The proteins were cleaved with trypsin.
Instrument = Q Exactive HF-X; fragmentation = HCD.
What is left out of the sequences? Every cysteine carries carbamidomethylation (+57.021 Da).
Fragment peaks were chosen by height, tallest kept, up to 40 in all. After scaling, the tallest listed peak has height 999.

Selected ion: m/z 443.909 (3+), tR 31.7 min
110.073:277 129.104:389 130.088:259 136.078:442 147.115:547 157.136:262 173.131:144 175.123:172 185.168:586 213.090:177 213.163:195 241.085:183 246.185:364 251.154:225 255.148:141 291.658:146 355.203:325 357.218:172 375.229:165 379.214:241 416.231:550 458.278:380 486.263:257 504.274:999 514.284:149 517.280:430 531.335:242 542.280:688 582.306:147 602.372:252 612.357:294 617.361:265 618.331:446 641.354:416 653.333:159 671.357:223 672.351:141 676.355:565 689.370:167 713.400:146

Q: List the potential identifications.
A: HLGAYVATTGSPR [99%]

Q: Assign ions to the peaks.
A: 110.073 -> Imm-H | 136.078 -> Imm-Y | 175.123 -> y1 | 251.154 -> b2 | 255.148 -> y2-NH3 | 379.214 -> b4 | 416.231 -> y4 | 486.263 -> b10++ | 514.284 -> a5 | 517.280 -> y5 | 542.280 -> b5 | 618.331 -> y6 | 641.354 -> b6 | 671.357 -> y7-H2O | 689.370 -> y7

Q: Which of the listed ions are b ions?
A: b2, b4, b5, b6 and b10.

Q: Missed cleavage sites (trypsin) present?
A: None.